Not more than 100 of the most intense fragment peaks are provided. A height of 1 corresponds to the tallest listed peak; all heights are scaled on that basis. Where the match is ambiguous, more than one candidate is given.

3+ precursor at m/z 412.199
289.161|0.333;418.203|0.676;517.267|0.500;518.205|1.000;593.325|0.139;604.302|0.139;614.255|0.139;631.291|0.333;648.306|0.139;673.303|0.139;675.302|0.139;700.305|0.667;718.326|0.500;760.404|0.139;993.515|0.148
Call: RMDDLSVEGGR [99%]
Modifications: none
Theoretical neutral mass: 1233.5772 Da
Explained intensity: 84%
Backbone bonds with an ion: 5 of 10
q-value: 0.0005
Source protein: Late embryogenesis abundant protein At3g53040 (LOC101492177, A0A1S3E2A8)
Residues: 256-266
Measured neutral mass: 1233.575 Da
Stretches of unproven order: R1-D4, G9-R11
Annotated peaks:
m/z 289.161: y3
m/z 418.203: y4
m/z 517.267: y5
m/z 518.205: b4
m/z 604.302: y6
m/z 614.255: b5-17
m/z 631.291: b5
m/z 700.305: b6-18
m/z 718.326: b6

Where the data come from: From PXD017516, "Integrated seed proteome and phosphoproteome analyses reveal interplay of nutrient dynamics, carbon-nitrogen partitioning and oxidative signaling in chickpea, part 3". Source species: Cicer arietinum. Experimental condition: material: seed; extract: TiO2 phosphopeptide enrichment. Protease: trypsin. Acquisition was done on TripleTOF 6600.